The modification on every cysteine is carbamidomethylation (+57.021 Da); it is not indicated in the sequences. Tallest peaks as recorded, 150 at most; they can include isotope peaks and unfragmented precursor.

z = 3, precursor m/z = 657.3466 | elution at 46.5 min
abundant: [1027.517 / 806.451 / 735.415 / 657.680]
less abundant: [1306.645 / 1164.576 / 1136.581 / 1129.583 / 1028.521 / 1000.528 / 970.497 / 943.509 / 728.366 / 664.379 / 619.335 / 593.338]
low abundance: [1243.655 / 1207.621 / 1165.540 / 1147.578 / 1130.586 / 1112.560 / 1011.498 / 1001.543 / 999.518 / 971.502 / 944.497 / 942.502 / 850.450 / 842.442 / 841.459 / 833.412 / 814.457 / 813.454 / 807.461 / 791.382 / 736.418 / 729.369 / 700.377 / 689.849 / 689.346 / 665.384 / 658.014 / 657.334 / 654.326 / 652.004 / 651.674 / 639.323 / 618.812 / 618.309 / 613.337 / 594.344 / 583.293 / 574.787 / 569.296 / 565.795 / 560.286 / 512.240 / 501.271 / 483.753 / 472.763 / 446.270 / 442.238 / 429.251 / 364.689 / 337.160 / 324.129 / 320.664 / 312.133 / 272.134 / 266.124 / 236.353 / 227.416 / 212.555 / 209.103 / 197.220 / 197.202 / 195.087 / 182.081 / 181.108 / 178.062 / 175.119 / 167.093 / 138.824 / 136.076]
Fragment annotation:
175.119 y1 +R
446.270 y4 +GTL
593.338 y5 +F
664.379 y6 +A
735.415 y7 +A
806.451 y8 +A
943.509 y9 +H
1000.528 y10 +G
1129.583 y11 +E
272.134 b2 +DR
442.238 b4 +GI
728.366 b7 +SQA
364.689 b7 2+
841.459 b8 +I
970.497 b9 +E
1027.517 b10 +G
1164.576 b11 +H
618.309 b12 2+ +A
1306.645 b13 +A
689.346 b14 2+ +A
791.382 b16 2+ +FG
429.251 y4-NH3
1112.560 y11-NH3
312.133 b3-NH3
512.240 b5-NH3
639.323 b6-H2O
833.412 b17-NH3 2+
700.377 a7
813.454 a8
942.502 a9
999.518 a10
1136.581 a11
651.674 prec-NH3 3+
167.093 int. GH-CO
181.108 int. HA-CO
195.087 int. GH
209.103 int. HA
266.124 int. GHA
324.129 int. EGH
337.160 int. GHAA
594.344 y5 isotope
652.004 prec-NH3 3+ isotope
665.384 y6 isotope
729.369 b7 isotope
736.418 y7 isotope
807.461 y8 isotope
814.457 a8 isotope
971.502 b9 isotope
1028.521 b10 isotope
1130.586 y11 isotope
Sequence: DRGISQAIEGHAAAFGTLR
Posterior probability: 99%
Mods: none
Molecular formula: C84H136N28O27
Precursor mass error: +2.5 ppm
Backbone bonds with an ion: 13 of 18
From protein: Clathrin heavy chain (SMACR_05963, A0A8S8ZQY1)
Species: Sordaria macrospora
Measured neutral mass: 1969.018 Da
Order not fixed by the main ion series: D1-R2, G3-I4, S5-A7, T17-L18

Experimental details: Species of origin: Sordaria macrospora. The sample: strain: R19027 (wild type); genotype: wild type; genome: PRJNA391581; material: mycelium; time: 7 days; medium: BMM liquid medium; method: trypsin digestion, pH 8. Cleaved with trypsin.